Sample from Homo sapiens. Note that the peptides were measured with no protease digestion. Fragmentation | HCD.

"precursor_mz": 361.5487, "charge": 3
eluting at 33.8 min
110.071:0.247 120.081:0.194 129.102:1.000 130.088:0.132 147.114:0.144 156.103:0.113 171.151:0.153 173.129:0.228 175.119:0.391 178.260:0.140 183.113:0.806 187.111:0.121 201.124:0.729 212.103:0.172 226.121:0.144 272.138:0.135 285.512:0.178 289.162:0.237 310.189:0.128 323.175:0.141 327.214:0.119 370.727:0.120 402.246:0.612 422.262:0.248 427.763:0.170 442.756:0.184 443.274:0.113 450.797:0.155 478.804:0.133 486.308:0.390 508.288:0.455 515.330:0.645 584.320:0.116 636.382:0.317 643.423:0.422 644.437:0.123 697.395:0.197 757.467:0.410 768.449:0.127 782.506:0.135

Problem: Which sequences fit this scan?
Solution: EVPNKIINR
Est. probability: 99%

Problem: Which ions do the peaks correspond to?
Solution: 175.119 y1 | 289.162 y2 | 402.246 y3 | 515.330 y4 | 643.423 y5 | 757.467 y6 | 427.763 y7++ | 285.512 y7+++ | 272.138 y2-NH3 | 370.727 y6-NH3++ | 201.124 a2